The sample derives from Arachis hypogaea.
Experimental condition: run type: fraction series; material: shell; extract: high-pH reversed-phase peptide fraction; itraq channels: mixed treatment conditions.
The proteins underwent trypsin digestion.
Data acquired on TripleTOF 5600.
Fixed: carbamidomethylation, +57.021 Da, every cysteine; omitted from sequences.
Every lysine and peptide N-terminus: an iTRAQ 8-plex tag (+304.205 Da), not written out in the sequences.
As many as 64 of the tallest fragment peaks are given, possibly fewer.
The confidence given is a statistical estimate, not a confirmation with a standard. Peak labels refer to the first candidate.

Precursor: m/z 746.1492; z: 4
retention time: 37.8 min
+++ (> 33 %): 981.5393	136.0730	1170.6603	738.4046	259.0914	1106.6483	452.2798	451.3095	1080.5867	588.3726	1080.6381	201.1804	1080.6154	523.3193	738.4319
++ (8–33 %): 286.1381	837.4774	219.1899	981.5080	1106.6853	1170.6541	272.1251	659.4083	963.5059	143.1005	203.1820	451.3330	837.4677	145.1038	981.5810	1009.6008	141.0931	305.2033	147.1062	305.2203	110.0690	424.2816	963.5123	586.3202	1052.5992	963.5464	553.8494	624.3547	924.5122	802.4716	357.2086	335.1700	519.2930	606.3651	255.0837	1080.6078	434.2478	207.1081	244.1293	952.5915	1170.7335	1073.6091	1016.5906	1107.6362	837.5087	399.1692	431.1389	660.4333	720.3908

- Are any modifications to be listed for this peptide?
  Yes. Modification list: oxidation on M19.

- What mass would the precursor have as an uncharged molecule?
  2980.568 Da, found by subtracting 1.00728 from the m/z and multiplying the difference by 4.

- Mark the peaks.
  m/z 451.3095: y1 +K
m/z 588.3726: y2 +H
m/z 659.4083: y3 +A
m/z 1016.5906: y6 +PM[Oxidation]L
m/z 1073.6091: y7 +G
m/z 1170.6603: y8 +P
m/z 452.2798: b1 +F
m/z 523.3193: b2 +A
m/z 624.3547: b3 +T
m/z 738.4046: b4 +N
m/z 837.4774: b5 +V
m/z 924.5122: b6 +S
m/z 981.5393: b7 +G
m/z 1080.6078: b8 +V
m/z 952.5915: y6-64
m/z 1170.6541: y20-18(2+)
m/z 606.3651: b3-18
m/z 720.3908: b4-18
m/z 963.5123: b7-18
m/z 424.2816: a1
m/z 1052.5992: a8
m/z 244.1293: int(VSG)
m/z 272.1251: int(GDV)
m/z 286.1381: int(IGD)
m/z 399.1692: int(PGPM[Oxidation])
m/z 110.0690: Imm-H
m/z 136.0730: Imm-Y

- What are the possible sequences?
  * FATNVSGVYAIGDVIPGPM[Oxidation]LAHK (confidence 0.99)

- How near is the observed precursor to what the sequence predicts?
  From the calculated m/z, 746.1649, an error of -21.1 ppm follows.